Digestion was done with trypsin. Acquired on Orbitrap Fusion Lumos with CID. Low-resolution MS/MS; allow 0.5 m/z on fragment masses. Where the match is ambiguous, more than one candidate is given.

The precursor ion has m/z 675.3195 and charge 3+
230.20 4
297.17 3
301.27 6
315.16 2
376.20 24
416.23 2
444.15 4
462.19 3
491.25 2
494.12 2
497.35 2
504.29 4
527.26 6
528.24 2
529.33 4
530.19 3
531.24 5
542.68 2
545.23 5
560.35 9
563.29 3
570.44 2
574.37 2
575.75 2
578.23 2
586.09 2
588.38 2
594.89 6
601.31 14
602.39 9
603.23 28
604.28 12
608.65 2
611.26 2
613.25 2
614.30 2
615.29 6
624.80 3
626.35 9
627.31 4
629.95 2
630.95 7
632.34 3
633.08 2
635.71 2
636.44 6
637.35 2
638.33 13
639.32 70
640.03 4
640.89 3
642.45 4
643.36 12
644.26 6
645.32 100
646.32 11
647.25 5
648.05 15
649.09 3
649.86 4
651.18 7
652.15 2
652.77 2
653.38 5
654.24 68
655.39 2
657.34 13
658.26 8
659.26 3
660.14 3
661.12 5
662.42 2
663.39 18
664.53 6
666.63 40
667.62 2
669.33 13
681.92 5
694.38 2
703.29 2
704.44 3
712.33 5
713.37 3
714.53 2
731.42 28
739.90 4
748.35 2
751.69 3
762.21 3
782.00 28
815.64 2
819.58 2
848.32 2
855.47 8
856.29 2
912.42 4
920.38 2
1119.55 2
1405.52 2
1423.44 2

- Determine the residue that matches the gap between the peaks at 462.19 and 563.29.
  That is a gap of 101.10, so it matches threonine (T) (residue mass 101.05).

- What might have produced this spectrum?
  EANFTVSSMHGDM[Oxidation]PQK[TMT6plex] (95%)

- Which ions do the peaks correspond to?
  376.20 = y1, 504.29 = y2, 601.31 = y3, 920.38 = y6, 594.89 = y8^2, 638.33 = y9^2, 681.92 = y10^2, 782.00 = y12^2, 855.47 = y13^2, 912.42 = y14^2, 462.19 = b4, 563.29 = b5, 712.33 = b13^2, 297.17 = b3-H2O, 444.15 = b4-H2O, 545.23 = b5-H2O, 645.32 = b6-NH3, 669.33 = precursor-H2O^3, 646.32 = b6-NH3+i

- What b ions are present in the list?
  b4, b5 and b13.

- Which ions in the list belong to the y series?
  y1, y2, y3, y6, y8, y9, y10, y12, y13 and y14.